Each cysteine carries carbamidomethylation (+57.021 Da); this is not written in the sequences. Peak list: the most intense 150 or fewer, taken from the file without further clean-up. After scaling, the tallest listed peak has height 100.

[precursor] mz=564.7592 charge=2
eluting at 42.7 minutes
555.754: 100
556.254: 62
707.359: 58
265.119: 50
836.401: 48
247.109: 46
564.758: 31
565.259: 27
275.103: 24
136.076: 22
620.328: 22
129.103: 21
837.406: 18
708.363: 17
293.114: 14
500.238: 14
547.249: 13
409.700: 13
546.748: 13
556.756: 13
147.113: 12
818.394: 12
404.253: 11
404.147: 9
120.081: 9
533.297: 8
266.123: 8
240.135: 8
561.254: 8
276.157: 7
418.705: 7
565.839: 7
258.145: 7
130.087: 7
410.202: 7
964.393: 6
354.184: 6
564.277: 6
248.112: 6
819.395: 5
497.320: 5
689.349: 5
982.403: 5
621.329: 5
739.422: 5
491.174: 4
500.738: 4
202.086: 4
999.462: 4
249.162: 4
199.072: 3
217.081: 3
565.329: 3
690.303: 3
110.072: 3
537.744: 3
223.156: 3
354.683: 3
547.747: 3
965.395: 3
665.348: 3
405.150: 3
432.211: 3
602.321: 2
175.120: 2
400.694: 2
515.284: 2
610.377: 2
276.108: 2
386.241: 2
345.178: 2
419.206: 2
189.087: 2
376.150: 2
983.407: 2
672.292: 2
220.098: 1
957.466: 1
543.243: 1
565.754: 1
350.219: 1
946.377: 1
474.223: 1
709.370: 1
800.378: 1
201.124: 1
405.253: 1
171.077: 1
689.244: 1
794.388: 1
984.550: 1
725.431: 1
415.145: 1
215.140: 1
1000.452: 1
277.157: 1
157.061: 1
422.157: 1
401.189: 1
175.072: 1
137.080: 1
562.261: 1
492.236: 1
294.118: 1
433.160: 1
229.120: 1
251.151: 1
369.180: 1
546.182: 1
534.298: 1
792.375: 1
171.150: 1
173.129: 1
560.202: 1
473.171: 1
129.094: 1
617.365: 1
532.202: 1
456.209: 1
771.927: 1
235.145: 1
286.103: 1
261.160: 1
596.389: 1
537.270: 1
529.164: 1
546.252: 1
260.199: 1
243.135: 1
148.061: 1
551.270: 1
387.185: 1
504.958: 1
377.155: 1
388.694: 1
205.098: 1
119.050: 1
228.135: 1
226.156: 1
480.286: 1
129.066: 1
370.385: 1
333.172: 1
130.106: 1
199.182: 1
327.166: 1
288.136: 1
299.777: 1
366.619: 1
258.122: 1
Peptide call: EYESSEKEK - high, 99%
Formula: C47H73N11O21
Precursor mass error: +5.0 ppm
Bonds covered: 8 of 8
From protein: Phosphatidylinositol-3,5-bisphosphate 3-phosphatase MTMR14 (MTMR14, Q8NCE2)
Organism: Homo sapiens
Matched peaks: y1 at 147.11 | y2 at 276.16 | y3 at 404.25 | y4 at 533.30 | y5 at 620.33 | y6 at 707.36 | y6++ at 354.18 | y7 at 836.40 | y7++ at 418.71 | y8 at 999.46 | y8++ at 500.24 | b2 at 293.11 | b3 at 422.16 | b8 at 982.40 | y1-H2O at 129.10 | y1-NH3 at 130.09 | y2-H2O at 258.15 | y3-H2O at 386.24 | y4-H2O at 515.28 | y5-H2O at 602.32 | y6-H2O at 689.35 | y6-H2O++ at 345.18 | y7-H2O at 818.39 | y7-H2O++ at 409.70 | b2-H2O at 275.10 | b3-H2O at 404.15 | b4-H2O at 491.17 | b8-H2O at 964.39 | a2 at 265.12 | prec-H2O++ at 555.75 | prec++ at 564.76 | int. SS-H2O at 157.06 | int. SS at 175.07 | int. ES-CO at 189.09 | int. ES-H2O at 199.07 | int. ES at 217.08 | int. SSEK at 432.21 | int. ESSE at 433.16 | int. SEKE at 474.22 | immonium Y at 136.08 | y1-H2O isotope at 130.11 | immonium Y isotope at 137.08 | a2 isotope at 266.12 | b2-H2O isotope at 276.11 | y2 isotope at 277.16 | b2 isotope at 294.12 | y6++ isotope at 354.68 | b3-H2O isotope at 405.15 | y3 isotope at 405.25 | y7-H2O++ isotope at 410.20 | y7++ isotope at 419.21 | y8++ isotope at 500.74 | y4 isotope at 534.30 | prec-H2O++ isotope at 556.25 | prec-H2O++ 2nd isotope at 556.76 | prec++ isotope at 565.26 | y5 isotope at 621.33 | y6 isotope at 708.36 | y6 2nd isotope at 709.37 | y7-H2O isotope at 819.40 | y7 isotope at 837.41 | b8-H2O isotope at 965.40 | b8 isotope at 983.41

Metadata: Origin (species): Homo sapiens. The experiment used HCD for fragmentation.